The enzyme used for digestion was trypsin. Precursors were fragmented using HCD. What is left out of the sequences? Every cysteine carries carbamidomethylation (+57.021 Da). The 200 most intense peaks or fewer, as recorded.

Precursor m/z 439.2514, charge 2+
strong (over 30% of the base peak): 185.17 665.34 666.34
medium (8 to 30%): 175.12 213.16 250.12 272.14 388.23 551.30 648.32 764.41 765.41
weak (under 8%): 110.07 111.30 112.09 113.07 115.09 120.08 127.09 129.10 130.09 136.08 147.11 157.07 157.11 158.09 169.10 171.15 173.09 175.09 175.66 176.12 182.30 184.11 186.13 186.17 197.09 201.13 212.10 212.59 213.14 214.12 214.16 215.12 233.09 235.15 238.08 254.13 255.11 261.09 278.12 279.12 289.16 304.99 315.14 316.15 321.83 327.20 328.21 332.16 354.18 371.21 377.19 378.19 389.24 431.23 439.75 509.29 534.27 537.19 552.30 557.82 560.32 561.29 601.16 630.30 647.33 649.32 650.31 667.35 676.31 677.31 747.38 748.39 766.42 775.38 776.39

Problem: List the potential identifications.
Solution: IVNYVNR
Confidence: secure, 99%
Not ruled out: none

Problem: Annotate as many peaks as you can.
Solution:
y5 665.34
a2 185.17
y5 13C 666.34
y6 764.41
y4 551.30
y6 13C 765.41
y5-NH3 648.32
y3 388.23
b2 213.16
y2-NH3 272.14
y1 175.12
int. NY-CO 250.12
y5 13C2 667.35
int. VNY 377.19
y2 289.16
y4 13C 552.30
y5-NH3 13C 649.32
int. NY 278.12
a2 13C 186.17
int. VN 214.12
y6-NH3 747.38
y3-NH3 371.21
immonium Y 136.08
b3 327.20
y6 13C2 766.42
y3 13C 389.24
y4-NH3 534.27
b2 13C 214.16
y1-NH3 158.09
y6-NH3 13C 748.39
b3 13C 328.21
int. VN-CO 186.13
int. NY 13C 279.12
immonium R-NH3 112.09
int. VNY 13C 378.19
y1 13C 176.12
int. VN 13C 215.12
y1-H2O 157.11

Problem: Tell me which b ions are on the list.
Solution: b2 and b3.

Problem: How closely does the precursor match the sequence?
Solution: Error +7.4 ppm vs. calculated m/z 439.2482.

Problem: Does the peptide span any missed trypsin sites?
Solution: Missed sites: 0.